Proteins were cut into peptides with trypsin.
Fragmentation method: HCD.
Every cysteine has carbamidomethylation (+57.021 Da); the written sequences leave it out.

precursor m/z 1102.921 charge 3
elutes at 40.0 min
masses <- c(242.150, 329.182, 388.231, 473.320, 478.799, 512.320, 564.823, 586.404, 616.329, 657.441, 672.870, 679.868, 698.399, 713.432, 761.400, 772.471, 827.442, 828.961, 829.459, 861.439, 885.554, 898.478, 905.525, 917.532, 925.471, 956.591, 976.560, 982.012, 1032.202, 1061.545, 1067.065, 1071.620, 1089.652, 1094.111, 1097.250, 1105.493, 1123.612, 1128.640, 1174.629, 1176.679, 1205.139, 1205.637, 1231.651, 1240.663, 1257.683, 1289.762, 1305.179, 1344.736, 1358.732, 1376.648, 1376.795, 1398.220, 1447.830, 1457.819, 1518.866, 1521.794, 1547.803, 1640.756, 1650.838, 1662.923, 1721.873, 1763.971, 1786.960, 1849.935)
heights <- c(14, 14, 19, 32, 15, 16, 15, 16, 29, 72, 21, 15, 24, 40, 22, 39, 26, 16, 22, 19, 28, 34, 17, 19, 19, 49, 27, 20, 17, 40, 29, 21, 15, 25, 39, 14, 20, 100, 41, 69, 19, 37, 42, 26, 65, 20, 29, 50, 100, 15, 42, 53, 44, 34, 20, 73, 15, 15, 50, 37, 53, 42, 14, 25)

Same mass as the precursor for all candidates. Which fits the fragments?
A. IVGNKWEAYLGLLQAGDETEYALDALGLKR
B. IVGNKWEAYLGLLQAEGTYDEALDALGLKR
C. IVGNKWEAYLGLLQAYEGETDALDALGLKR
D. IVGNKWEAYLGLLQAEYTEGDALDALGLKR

Option D. Matched b and y ions stand at 32 for A, 34 for B, 35 for C and 40 for D.

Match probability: 99%
Annotated peaks:
- 473.32: y4+
- 586.40: y5+ +L
- 657.44: y6+ +A
- 772.47: y7+ +D
- 885.55: y8+ +L
- 956.59: y9+ +A
- 478.80: y9++
- 1071.62: y10+ +D
- 1128.64: y11+ +G
- 564.82: y11++
- 1257.68: y12+ +E
- 1358.73: y13+ +T
- 679.87: y13++
- 1521.79: y14+ +Y
- 761.40: y14++
- 1650.84: y15+ +E
- 1721.87: y16+ +A
- 861.44: y16++
- 1849.94: y17+ +Q
- 925.47: y17++
- 982.01: y18++ +L
- 1067.07: y20++ +GL
- 1123.61: y21++ +L
- 1205.14: y22++ +Y
- 1240.66: y23++ +A
- 1305.18: y24++ +E
- 1398.22: y25++ +W
- 1547.80: y28++ +GNK
- 1032.20: y28+++
- 512.32: b5+
- 698.40: b6+ +W
- 827.44: b7+ +E
- 898.48: b8+ +A
- 1061.55: b9+ +Y
- 1174.63: b10+ +L
- 1231.65: b11+ +G
- 616.33: b11++
- 1344.74: b12+ +L
- 672.87: b12++
- 1457.82: b13+ +L
- 828.96: b15++ +QA
- 1097.25: precursor-NH3+++
- 242.15: internal-LQ
- 829.46: b15++ isotope
- 1205.64: y22++ isotope